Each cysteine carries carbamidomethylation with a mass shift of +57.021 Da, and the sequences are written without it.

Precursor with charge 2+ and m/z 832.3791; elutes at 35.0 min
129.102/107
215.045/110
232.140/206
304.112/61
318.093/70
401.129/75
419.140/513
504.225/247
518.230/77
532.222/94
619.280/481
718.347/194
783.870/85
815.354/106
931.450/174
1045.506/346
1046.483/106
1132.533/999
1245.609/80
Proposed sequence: TSDDISNVNVTNGDGR (confident)
Molecular formula: C64H106N22O30
Matched intensity: 84%
Bonds covered: 9 of 15
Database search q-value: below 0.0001
Protein's organism: Nasonia vitripennis
Neutral mass: 1662.744 Da
Residues whose order the peaks leave open: T1-D3, V8-N9, N12-D14, G15-R16
Explained peaks:
232.140: y2
518.230: y5
619.280: y6
718.347: y7
931.450: y9
1045.506: y10
1132.533: y11
1245.609: y12
304.112: b3
419.140: b4
532.222: b5
401.129: b4-H2O
815.354: b8-NH3
318.093: int(SDD)

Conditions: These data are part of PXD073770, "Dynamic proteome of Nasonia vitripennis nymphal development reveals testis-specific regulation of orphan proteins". The sample originates from Nasonia vitripennis. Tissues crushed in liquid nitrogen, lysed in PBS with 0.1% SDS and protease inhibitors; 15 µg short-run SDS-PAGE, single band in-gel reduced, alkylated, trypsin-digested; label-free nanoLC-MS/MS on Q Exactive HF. The digesting enzyme was trypsin. The peptides were measured on Q Exactive HF.